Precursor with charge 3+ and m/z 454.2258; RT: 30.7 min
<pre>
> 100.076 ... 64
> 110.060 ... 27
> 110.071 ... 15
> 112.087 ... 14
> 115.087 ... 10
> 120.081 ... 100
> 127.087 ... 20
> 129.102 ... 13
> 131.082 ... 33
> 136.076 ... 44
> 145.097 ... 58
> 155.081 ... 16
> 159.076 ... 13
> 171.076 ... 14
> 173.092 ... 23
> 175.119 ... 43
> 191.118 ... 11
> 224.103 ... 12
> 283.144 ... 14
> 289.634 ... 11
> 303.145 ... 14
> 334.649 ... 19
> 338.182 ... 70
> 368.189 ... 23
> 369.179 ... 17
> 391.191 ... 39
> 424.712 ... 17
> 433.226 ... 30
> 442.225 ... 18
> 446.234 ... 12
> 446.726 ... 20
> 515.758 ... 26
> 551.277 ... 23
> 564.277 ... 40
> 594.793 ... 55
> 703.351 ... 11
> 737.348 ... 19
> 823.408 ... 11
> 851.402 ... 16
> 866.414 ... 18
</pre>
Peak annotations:
175.119 y(1)
338.182 y(2)
564.277 y(4)
442.225 y(6)++
515.758 y(7)++
551.277 y(8)++
594.793 y(9)++
173.092 b(2)
703.351 y(5)-NH3
866.414 y(6)-NH3
155.081 b(2)-H2O
145.097 a(2)
131.082 int(SA-CO)
159.076 int(SA)
112.087 immonium R-NH3
120.081 immonium F
136.076 immonium Y
Candidate sequences:
- ATSAFYRPEYR (very strong, 99%)
Mods: none; Molecular formula: C62H89N17O18; Monoisotopic mass: 1359.6571 Da; Precursor error: -1.2 ppm; Backbone bonds with an ion: 7 of 10; Organism: Mus musculus; Observed mass: 1359.656 Da; Cleavage: one end was not made by the enzyme; Order not fixed by the main ion series: A1-T2, Y6-R7, P8-E9

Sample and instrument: The sample comes from Mus musculus. Recorded for this sample: strain: CD1; material: plasma; extract: heparin-bound fraction; health: normal pancreas. The proteins had been digested by trypsin. The instrument was Q Exactive.